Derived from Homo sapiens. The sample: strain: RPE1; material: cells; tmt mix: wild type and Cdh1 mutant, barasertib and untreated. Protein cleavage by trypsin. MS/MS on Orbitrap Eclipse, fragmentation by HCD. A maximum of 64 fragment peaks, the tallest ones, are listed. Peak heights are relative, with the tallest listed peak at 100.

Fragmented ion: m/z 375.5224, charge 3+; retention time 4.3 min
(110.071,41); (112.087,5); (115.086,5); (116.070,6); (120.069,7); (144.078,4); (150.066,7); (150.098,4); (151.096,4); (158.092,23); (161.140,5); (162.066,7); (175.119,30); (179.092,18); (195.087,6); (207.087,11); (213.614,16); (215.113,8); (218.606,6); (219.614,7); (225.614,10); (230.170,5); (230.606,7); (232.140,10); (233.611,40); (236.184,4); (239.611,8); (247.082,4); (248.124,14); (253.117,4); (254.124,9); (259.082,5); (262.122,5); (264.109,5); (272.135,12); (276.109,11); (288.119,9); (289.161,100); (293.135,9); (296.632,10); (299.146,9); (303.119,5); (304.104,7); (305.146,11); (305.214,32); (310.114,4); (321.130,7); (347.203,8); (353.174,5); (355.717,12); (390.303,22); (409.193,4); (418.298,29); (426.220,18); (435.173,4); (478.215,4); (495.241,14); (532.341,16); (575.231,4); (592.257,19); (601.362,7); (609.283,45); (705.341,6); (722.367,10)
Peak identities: y1 +R = 175.119, y2 +G = 232.140, y3 +G = 289.161, y4 +H = 426.220, y4++ = 213.614, b1 +[TMTpro]-L = 418.298, b2 +N = 532.341, y1-NH3 = 158.092, y2-NH3 = 215.113, y3-NH3 = 272.135, y4-NH3 = 409.193, y5-H3PO4 = 495.241, y5-H3PO4++ = 248.124, y6-H3PO4 = 609.283, y6-H3PO4++ = 305.146, b3-H3PO4 = 601.362, a1 = 390.303, int. HG = 195.087, H immonium = 110.071, R-NH3 immonium = 112.087, tag ion = 305.214
Match: [TMTpro]-LNS[Phospho]HGGR (prob. 0.99)
Precursor error: -0.6 ppm
Bonds covered: 6 of 6
Protein match: Tight junction protein 2 (TJP2, Q9UDY2)
Residues: 161-167
Organism: Homo sapiens
Observed mass: 1123.545 Da
Residues whose order the peaks leave open: none